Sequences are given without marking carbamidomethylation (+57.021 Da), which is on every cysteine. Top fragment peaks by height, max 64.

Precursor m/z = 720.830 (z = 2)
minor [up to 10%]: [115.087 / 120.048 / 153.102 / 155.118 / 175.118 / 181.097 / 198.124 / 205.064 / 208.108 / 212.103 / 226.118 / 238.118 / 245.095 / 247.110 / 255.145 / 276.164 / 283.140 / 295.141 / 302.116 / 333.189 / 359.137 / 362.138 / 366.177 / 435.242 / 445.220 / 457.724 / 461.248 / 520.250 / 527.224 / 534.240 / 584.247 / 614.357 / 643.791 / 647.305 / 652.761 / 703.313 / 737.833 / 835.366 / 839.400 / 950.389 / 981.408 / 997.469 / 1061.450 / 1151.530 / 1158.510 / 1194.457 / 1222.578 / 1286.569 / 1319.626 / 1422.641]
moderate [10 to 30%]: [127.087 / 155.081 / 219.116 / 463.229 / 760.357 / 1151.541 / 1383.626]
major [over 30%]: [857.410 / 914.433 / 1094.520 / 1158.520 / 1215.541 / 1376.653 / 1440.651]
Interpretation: GPAGPM[+15.9949]GPP[+15.9949]GEQGTR (0.70)
Observed mass: 1439.645 Da
Fragment annotation:
m/z 127.087: a2
m/z 155.081: b2
m/z 175.118: y1
m/z 198.124: a3
m/z 205.064: int M[+15.9949]G
m/z 208.108: b3-18
m/z 226.118: b3
m/z 245.095: int PM[+15.9949]
m/z 255.145: a4
m/z 276.164: y2
m/z 283.140: b4
m/z 302.116: int GPM[+15.9949]
m/z 333.189: y3
m/z 359.137: int GPM[+15.9949]G
m/z 457.724: y9^2
m/z 461.248: y4
m/z 463.229: b6-64
m/z 520.250: b7-64
m/z 527.224: b6
m/z 584.247: b7
m/z 643.791: y13^2
m/z 647.305: y6
m/z 760.357: y7
m/z 839.400: y8-18
m/z 857.410: y8
m/z 914.433: y9
m/z 997.469: y10-64
m/z 1061.450: y10
m/z 1094.520: y11-64
m/z 1151.541: y12-64
m/z 1158.520: y11
m/z 1215.541: y12
m/z 1222.578: y13-64
m/z 1286.569: y13
m/z 1319.626: y14-64
m/z 1383.626: y14
m/z 1440.651: p

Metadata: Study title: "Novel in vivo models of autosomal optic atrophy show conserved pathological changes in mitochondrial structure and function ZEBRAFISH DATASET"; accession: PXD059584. Organism: Danio rerio. The sample: material: larval heads. The digest was prepared with trypsin. Acquisition instrument: Q Exactive. Fragments with a clear isotope pattern were recalculated as singly charged ions.